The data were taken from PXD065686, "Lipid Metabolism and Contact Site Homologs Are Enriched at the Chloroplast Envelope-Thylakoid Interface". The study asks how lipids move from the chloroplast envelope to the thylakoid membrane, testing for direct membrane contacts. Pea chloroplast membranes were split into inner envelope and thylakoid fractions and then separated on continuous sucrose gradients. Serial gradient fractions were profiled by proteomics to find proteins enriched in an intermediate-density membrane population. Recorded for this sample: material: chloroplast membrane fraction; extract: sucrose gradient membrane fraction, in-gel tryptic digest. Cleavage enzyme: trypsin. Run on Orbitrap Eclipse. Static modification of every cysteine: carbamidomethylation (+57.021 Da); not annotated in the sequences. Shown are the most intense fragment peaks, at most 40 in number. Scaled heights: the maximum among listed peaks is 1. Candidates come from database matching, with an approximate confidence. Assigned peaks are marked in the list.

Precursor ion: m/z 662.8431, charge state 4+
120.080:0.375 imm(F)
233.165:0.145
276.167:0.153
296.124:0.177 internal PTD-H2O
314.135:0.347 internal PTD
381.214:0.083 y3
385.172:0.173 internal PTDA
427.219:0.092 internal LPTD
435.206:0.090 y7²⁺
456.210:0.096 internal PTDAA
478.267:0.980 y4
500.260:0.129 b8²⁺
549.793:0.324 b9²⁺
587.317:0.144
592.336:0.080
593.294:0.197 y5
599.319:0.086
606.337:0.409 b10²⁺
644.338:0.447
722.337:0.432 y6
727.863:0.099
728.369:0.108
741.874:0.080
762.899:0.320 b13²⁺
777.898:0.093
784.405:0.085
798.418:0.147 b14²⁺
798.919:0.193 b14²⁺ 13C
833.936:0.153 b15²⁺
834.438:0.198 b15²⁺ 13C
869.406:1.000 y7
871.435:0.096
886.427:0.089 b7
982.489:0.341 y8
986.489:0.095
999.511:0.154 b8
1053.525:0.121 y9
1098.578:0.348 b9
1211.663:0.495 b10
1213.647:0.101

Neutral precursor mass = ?
By the relation M = (m/z − 1.00728) × 4, M is 2647.343 Da.

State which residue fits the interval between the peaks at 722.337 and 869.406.
The spacing comes out at 147.069. That corresponds to phenylalanine (F), residue mass 147.068.

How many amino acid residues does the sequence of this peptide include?
Peptide length = 23 residues.

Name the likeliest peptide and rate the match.
1. EKRDEDLLVLPTDAALFEDPSFK | confident, 99%

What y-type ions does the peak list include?
y3, y4, y5, y6, y7, y8 and y9.

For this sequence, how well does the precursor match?
+2.0 ppm, based on a calculated m/z of 662.8418.

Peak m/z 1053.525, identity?
The identity of the m/z 1053.525 peak is y9: the last 9 residues (ALFEDPSFK), charge 1+.

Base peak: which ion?
m/z: 869.406 | Ion: y7 | Description: the last 7 residues (FEDPSFK), charge 1+